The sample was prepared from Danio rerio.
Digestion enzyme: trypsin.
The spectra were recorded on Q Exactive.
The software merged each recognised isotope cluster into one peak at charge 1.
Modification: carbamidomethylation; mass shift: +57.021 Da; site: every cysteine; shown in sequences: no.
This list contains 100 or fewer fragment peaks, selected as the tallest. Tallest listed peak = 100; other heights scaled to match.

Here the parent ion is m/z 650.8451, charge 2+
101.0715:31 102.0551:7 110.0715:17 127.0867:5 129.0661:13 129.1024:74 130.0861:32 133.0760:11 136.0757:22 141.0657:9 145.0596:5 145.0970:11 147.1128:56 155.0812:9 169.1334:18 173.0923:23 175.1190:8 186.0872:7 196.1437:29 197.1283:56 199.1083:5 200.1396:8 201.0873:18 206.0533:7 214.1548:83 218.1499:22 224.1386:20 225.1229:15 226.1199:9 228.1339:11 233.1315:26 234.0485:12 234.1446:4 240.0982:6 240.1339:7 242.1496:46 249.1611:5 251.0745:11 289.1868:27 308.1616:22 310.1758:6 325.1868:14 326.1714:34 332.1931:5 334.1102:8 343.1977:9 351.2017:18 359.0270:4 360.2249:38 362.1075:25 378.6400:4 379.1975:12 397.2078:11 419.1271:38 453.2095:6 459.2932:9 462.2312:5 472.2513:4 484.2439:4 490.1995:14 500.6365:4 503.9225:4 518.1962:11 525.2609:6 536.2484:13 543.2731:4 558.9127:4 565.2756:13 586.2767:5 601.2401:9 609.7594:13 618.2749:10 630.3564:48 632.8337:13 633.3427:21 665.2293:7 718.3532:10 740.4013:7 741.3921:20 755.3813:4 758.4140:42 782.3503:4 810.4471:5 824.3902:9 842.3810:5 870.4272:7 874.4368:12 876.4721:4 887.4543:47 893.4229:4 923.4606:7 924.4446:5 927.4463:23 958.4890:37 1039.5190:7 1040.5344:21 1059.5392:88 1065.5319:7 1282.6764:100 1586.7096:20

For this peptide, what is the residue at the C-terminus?
The residue is lysine (K).

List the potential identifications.
QLTAEQGNVAAAK [secure]

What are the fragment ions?
101.0715 = a1 | 102.0551 = immonium E | 129.1024 = y1-H2O | 130.0861 = y1-NH3 | 145.0970 = internal TA-CO | 147.1128 = y1 | 155.0812 = internal TA-H2O | 173.0923 = internal TA | 186.0872 = internal QG | 200.1396 = y2-H2O | 201.0873 = internal AE | 214.1548 = a2 | 218.1499 = y2 | 224.1386 = b2-H2O | 225.1229 = b2-NH3 | 242.1496 = b2 | 289.1868 = y3 | 325.1868 = b3-H2O | 326.1714 = b3-NH3 | 343.1977 = b3 | 360.2249 = y4 | 397.2078 = b4-NH3 | 459.2932 = y5 | 525.2609 = b5-H2O | 543.2731 = b5 | 630.3564 = y7 | 741.3921 = y8-NH3 | 758.4140 = y8 | 824.3902 = b8-H2O | 870.4272 = y9-NH3 | 887.4543 = y9 | 923.4606 = b9-H2O | 924.4446 = b9-NH3 | 958.4890 = y10 | 1059.5392 = y11 | 1065.5319 = b11-H2O

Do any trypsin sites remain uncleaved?
None.